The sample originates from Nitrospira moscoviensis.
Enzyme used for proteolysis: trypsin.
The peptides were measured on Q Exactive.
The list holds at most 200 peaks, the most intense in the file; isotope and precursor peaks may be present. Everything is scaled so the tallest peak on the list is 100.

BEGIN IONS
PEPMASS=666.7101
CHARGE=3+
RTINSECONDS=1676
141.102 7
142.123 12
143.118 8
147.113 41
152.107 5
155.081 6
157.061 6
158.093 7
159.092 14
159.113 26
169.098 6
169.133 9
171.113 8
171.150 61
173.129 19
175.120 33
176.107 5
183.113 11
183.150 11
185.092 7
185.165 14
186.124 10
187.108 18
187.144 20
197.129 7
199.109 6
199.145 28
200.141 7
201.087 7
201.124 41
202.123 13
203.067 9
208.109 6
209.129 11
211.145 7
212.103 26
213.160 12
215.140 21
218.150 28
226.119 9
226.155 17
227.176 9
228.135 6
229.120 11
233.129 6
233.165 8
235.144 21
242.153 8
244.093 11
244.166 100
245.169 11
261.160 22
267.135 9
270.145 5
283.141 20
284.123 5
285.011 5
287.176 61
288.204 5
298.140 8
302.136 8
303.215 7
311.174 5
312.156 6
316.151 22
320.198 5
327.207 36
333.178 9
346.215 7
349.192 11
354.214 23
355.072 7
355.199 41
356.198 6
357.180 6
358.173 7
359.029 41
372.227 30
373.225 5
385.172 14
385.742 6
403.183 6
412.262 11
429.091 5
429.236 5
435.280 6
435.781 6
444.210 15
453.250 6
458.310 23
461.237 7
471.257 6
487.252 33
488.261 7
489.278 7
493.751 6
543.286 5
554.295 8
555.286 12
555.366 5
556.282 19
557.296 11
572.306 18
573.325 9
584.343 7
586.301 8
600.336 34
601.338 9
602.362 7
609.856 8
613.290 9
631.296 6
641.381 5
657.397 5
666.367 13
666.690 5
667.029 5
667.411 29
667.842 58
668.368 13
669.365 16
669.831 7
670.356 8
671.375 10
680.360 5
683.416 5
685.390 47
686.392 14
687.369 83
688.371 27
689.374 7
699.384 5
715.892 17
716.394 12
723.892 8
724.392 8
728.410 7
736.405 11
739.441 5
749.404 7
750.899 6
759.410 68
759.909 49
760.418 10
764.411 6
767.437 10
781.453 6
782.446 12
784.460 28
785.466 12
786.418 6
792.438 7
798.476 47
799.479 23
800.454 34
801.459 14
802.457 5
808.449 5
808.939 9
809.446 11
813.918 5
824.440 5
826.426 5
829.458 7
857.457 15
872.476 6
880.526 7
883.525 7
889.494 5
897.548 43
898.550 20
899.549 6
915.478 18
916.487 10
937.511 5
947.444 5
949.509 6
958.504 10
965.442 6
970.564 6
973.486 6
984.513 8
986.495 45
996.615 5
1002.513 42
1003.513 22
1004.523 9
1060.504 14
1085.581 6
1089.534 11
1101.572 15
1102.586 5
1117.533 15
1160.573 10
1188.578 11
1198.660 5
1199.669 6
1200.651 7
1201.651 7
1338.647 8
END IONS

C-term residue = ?
Lysine (K)

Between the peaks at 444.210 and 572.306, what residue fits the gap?
With a residue mass of 128.095, lysine (K) matches the gap of 128.096.

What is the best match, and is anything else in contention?
LTDNKLIVVSDLSLDQPK, 0.99

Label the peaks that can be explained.
147.11 → y1
244.17 → y2
372.23 → y3
487.25 → y4
600.34 → y5
687.37 → y6
800.45 → y7
915.48 → y8
1002.51 → y9
1101.57 → y10
1200.65 → y11
215.14 → b2
444.21 → b4
572.31 → b5
685.39 → b6
798.48 → b7
897.55 → b8
996.62 → b9
1198.66 → b11
226.16 → y2-H2O
354.21 → y3-H2O
355.20 → y3-NH3
669.37 → y6-H2O
782.45 → y7-H2O
197.13 → b2-H2O
312.16 → b3-H2O
554.30 → b5-H2O
668.37 → b6-NH3
781.45 → b7-NH3
187.14 → a2
657.40 → a6
284.12 → internal-VSD-H2O
298.14 → internal-SDL-H2O
302.14 → internal-VSD
316.15 → internal-SDL
357.18 → internal-LDQ
358.17 → internal-DNK
403.18 → internal-SDLS
429.24 → internal-DLSL
471.26 → internal-DNKL
245.17 → y2 isotope
601.34 → y5 isotope
686.39 → b6 isotope
688.37 → y6 isotope
689.37 → y6 2nd isotope
799.48 → b7 isotope
801.46 → y7 isotope
802.46 → y7 2nd isotope
898.55 → b8 isotope
899.55 → b8 2nd isotope
916.49 → y8 isotope
1003.51 → y9 isotope
1004.52 → y9 2nd isotope
1199.67 → b11 isotope
1201.65 → y11 isotope

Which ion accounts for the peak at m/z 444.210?
For m/z 444.210, the assignment is b4: the first 4 residues (LTDN), charge 1+.

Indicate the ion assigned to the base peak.
m/z 244.166 is due to y2, that is, the last 2 residues (PK), charge 1+.

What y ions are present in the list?
y1, y2, y3, y4, y5, y6, y7, y8, y9, y10 and y11.